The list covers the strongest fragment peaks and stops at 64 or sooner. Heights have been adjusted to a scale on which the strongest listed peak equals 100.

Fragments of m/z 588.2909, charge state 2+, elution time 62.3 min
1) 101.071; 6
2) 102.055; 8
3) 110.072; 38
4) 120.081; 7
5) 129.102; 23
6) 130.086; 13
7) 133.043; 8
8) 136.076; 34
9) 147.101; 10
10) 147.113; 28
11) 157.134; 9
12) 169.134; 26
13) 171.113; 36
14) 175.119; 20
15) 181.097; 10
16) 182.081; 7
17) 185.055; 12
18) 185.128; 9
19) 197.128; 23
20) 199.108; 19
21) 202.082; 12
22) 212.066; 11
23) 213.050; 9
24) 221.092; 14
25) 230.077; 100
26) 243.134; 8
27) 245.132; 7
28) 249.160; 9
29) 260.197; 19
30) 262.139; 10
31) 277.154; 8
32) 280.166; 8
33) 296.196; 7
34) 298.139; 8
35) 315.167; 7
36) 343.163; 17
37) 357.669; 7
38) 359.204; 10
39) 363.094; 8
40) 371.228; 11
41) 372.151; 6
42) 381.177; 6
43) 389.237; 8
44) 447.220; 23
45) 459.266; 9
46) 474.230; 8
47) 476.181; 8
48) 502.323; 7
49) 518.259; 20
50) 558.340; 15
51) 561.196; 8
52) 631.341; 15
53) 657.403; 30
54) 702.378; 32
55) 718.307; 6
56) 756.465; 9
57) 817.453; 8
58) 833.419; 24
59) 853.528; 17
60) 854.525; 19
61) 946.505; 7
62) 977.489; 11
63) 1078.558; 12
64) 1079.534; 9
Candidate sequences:
1. DNIMALAGQDK: very high, 99%
Formula: C48H82N14O18S
Theoretical neutral mass: 1174.5652 Da
Mass error: +1.7 ppm
Explained intensity: 38%
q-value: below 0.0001
From protein: Intraflagellar transport protein 144 (IFT144, A9XPA7)
Observed mass: 1174.567 Da
Stretches of unproven order: D1-N2, G8-Q9
Labelled peaks:
- 147.113: y1
- 262.139: y2
- 447.220: y4
- 518.259: y5
- 631.341: y6
- 702.378: y7
- 833.419: y8
- 946.505: y9
- 230.077: b2
- 343.163: b3
- 129.102: y1-H2O
- 130.086: y1-NH3
- 212.066: b2-H2O
- 213.050: b2-NH3
- 202.082: a2
- 315.167: a3
- 372.151: internal-AGQD
- 101.071: immonium Q
Likely also present: YGTPVVVAVNR (2+, m/z 587.83): y1 175.119, b2 221.092, y4 459.266, y5 558.340, y6 657.403, y8 853.528

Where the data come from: Sample species: Chlamydomonas reinhardtii. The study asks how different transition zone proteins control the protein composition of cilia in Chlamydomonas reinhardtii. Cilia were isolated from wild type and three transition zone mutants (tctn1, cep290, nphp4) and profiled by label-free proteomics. Cilia isolated by pH shock deciliation and sucrose gradient; RIPA lysis, acetone precipitation, reduction/alkylation, trypsin digestion in SDC; nano-LC C18 (EASY-nLC1200) on Q Exactive HF-X, DDA top 20 HCD; label-free quantification. Recorded for this sample: strain: 21gr (CC-1690, mt+); genotype: wild type; material: cilia. Protease: trypsin. Fragmented using HCD.